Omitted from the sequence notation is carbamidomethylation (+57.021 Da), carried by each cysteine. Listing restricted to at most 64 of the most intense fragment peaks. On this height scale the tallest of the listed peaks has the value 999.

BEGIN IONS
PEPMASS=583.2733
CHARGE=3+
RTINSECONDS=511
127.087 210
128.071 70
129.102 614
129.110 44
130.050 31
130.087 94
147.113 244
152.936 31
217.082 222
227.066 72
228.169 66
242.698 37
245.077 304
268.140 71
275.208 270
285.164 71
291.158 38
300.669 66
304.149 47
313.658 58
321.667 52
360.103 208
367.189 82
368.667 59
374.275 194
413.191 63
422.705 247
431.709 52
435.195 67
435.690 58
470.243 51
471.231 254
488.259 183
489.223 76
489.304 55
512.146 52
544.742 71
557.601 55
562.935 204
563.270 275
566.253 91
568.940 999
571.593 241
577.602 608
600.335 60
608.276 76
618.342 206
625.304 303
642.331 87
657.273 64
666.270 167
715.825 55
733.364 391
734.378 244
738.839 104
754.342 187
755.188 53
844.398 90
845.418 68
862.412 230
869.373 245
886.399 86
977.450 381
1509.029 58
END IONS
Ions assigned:
129.102: y1-H2O
130.087: y1-NH3
147.113: y1
217.082: internal ED-CO
227.066: internal ED-H2O
228.169: internal VK
245.077: internal ED
275.208: y2
300.669: y5-H2O^2+
321.667: b5^2+
360.103: internal DED
367.189: y6^2+
374.275: y3
422.705: y7-H2O^2+
431.709: y7^2+
435.195: b7-NH3^2+
489.223: y8^2+
489.304: y4
544.742: y9-H2O^2+
577.602: parent-NH3^3+
600.335: y5-H2O
618.342: y5
625.304: b5-NH3
642.331: b5
733.364: y6
754.342: b6-NH3
844.398: y7-H2O
862.412: y7
869.373: b7-NH3
886.399: b7
977.450: y8
Best hit: [+43.0058]-QRGEKEDEDEDVKK [0.55]; alternatively QRGEK[+43.0058]EDEDEDVKK [0.45]
Species: Homo sapiens | Precursor neutral mass: 1746.798 Da

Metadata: The origin of the sample is Homo sapiens. Experimental condition: strain: LoVo. The protease here was trypsin. MS/MS fragmentation: HCD.